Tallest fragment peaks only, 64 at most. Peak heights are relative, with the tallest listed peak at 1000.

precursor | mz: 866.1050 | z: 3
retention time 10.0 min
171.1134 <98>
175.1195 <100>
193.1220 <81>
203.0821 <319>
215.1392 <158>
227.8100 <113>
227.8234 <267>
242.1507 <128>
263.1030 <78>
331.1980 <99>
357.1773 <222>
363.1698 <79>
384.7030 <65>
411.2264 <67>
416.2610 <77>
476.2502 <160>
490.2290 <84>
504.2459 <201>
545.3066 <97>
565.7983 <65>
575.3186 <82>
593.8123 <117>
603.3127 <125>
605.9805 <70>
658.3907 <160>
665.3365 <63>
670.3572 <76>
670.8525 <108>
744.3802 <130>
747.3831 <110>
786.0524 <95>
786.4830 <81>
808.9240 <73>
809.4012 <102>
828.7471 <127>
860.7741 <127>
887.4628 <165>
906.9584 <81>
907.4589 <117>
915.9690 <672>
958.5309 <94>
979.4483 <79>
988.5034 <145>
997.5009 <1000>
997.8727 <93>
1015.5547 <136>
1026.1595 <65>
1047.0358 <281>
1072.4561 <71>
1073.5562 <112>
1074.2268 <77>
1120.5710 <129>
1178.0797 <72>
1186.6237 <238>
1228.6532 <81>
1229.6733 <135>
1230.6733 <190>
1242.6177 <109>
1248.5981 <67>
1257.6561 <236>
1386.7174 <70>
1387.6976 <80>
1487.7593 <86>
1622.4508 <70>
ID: LGADFVYGGTKTEAGNGGDKLEAVAR, 0.99
Chemical formula: C112H178N32O39; Error: +0.1 ppm; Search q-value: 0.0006; Residues the ladder does not order: L1-G2, G9-K11, T12-E13, G15-N16, G18-D19, A23-A25
Fragment ions: 171.11: b2 | 175.12: y1 | 242.15: b3 | 263.10: DF internal | 331.20: TKT internal | 357.18: b4 | 416.26: y4 | 476.25: a5 | 504.25: b5 | 545.31: y5 | 575.32: a6 | 593.81: y12^2+ | 603.31: b6 | 658.39: y6 | 744.38: y15^2+ | 786.48: y7 | 809.40: y24^3+ | 887.46: y18^2+ | 906.96: y19-18^2+ | 907.46: y19-17^2+ | 915.97: y19^2+ | 958.53: y9 | 988.50: y20-18^2+ | 997.50: y20^2+ | 1015.55: y10 | 1047.04: y21^2+ | 1120.57: y22^2+ | 1178.08: y23^2+ | 1186.62: y12 | 1257.66: y13 | 1487.76: y15

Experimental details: Proteins were proteolysed with trypsin. Note that the instrument was Orbitrap Exploris 240.